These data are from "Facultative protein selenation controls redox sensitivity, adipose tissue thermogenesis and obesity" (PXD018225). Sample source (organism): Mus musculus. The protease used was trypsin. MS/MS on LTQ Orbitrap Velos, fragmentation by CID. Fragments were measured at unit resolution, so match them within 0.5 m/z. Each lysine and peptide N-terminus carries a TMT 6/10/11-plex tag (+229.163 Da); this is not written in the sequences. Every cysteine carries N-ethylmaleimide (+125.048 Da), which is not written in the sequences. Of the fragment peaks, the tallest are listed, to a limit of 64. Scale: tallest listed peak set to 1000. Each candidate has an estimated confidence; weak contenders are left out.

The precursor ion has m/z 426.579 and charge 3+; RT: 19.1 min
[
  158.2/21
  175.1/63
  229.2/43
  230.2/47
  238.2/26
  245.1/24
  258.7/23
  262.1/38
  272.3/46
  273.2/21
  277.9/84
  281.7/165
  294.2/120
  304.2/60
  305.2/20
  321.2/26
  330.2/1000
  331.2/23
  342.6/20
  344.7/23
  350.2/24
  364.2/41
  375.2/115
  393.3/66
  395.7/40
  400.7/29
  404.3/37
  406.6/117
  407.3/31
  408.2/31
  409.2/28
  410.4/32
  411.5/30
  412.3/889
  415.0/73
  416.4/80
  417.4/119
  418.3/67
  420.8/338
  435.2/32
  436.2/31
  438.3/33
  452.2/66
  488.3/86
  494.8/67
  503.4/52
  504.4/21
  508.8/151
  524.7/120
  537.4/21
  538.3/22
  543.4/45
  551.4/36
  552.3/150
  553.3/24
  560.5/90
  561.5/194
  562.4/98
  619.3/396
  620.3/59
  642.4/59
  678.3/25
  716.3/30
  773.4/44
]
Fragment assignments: y_1 (175.1), y_2 (262.1), b_4++ (330.2), y_3 (375.2), precursor-H2O+++ (420.8), y_4 (488.3), b_7++ (508.8), b_8++ (552.3), y_5 (619.3), y_5 isotope (620.3)
Hits:
* ARSDMLLSR (confidence 0.99)
Modifications: only the fixed ones; Chemical formula: C50[13C]4H97N16[15N]O16S; Monoisotopic mass: 1276.7124 Da; Share of listed intensity explained: 40%; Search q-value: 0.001; Order not shown by the fragments: A1-D4